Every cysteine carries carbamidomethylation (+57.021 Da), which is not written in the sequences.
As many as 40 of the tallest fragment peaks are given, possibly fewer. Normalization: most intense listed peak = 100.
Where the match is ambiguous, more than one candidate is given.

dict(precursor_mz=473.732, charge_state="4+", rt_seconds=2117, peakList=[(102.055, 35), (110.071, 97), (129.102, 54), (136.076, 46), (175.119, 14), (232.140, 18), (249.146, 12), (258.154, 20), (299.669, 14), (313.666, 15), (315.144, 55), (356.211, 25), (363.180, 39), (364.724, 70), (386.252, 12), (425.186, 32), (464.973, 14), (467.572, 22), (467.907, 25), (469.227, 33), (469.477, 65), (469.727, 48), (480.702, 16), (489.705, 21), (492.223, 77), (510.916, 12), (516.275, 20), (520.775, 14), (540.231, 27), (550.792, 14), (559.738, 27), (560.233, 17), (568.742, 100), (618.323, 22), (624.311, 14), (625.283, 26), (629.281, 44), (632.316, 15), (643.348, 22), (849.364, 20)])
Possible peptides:
* TRKEQLGTEGYHEMGR	firm
Molecular formula: C78H126N26O27S; Explained intensity: 80%; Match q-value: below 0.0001; Order taken from the database: T1-R2, E4-Q5
Peaks accounted for: 175.12 is y1; 232.14 is y2; 363.18 is y3; 492.22 is y4; 629.28 is y5; 315.14 is y5²⁺; 849.36 is y7; 425.19 is y7²⁺; 489.71 is y8²⁺; 540.23 is y9²⁺; 568.74 is y10²⁺; 625.28 is y11²⁺; 258.15 is b2; 386.25 is b3; 643.35 is b5; 550.79 is b10²⁺; 632.32 is b11²⁺; 467.57 is b12³⁺; 480.70 is y8-H2O²⁺; 559.74 is y10-H2O²⁺; 560.23 is y10-NH3²⁺; 249.15 is b4-H2O²⁺; 313.67 is b5-NH3²⁺; 469.23 is precursor-H2O⁴⁺; 469.48 is precursor-NH3⁴⁺; 102.06 is E immonium; 110.07 is H immonium; 136.08 is Y immonium; 467.91 is b12³⁺ isotope; 469.73 is precursor-NH3⁴⁺ isotope

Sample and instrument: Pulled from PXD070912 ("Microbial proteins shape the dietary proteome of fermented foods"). The sample: material: tempeh; extract: SDS lysate, S-Trap tryptic peptides. Digested with trypsin. These are HCD spectra acquired on Orbitrap Exploris 480.